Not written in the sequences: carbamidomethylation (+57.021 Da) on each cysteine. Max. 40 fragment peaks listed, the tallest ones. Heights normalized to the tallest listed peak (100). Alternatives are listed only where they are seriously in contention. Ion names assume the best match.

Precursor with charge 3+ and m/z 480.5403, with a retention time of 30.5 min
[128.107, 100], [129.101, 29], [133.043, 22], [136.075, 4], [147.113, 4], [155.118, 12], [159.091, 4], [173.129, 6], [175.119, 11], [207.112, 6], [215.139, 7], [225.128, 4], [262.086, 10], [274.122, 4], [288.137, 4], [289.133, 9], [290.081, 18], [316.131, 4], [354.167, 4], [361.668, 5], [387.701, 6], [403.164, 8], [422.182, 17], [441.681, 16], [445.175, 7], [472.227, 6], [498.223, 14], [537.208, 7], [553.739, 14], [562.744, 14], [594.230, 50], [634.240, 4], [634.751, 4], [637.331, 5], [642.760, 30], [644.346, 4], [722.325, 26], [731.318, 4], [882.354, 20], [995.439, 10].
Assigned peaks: 175.12 = y1 +R | 422.18 = y3 +CS | 537.21 = y4 +D | 594.23 = y5 +G | 722.33 = y6 +K | 361.67 = y6++ | 882.35 = y7 +C | 441.68 = y7++ | 995.44 = y8 +L | 498.22 = y8++ | 562.74 = y9++ +E | 642.76 = y10++ +C | 316.13 = b2 +[+42.0106]-LC | 445.18 = b3 +E | 553.74 = y9-H2O++ | 634.24 = y10-NH3++ | 128.11 = a1 | 288.14 = a2 | 262.09 = int. CE-CO | 274.12 = int. LC | 289.13 = int. CK | 290.08 = int. CE | 403.16 = int. CEL | 133.04 = imm C(cam)
Best hit: [+42.0106]-LCELCKGDCSR 0.85
Modified residues: acetylation on the N-terminus
Elemental formula: C55H94N18O21S3
Theoretical neutral mass: 1438.6003 Da
Precursor error: -0.9 ppm
Share of listed intensity explained: 80%
Order taken from the database: C9-S10

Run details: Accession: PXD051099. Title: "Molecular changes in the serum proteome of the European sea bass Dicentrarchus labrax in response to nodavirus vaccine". Sampled organism(s): Dicentrarchus labrax. For digestion, trypsin was used. Measurements were performed with Orbitrap Exploris 480 as the instrument.